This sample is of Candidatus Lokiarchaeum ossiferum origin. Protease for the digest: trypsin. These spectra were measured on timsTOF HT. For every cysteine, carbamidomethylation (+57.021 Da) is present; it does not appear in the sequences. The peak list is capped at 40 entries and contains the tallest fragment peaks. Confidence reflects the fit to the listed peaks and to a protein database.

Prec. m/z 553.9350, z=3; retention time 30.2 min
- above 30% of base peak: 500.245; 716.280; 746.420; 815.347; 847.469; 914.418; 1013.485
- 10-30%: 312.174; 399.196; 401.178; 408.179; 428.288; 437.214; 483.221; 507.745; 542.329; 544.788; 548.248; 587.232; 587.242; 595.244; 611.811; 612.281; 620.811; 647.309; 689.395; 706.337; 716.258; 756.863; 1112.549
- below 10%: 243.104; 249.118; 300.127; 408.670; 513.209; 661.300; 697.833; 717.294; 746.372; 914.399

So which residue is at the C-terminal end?
R, that is, arginine.

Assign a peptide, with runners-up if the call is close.
* FTGNQVVVVECDHR (99%)

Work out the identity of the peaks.
312.174 y(2); 587.232 y(4); 716.280 y(5); 815.347 y(6); 408.179 y(6)^2+; 914.418 y(7); 1013.485 y(8); 1112.549 y(9); 620.811 y(10)^2+; 706.337 y(12)^2+; 756.863 y(13)^2+; 548.248 b(5); 647.309 b(6); 746.372 b(7); 611.811 y(10)-H2O^2+; 697.833 y(12)-NH3^2+; 399.196 internal GNQV; 401.178 internal TGNQ

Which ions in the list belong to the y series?
y2, y4, y5, y6, y7, y8, y9, y10, y12 and y13.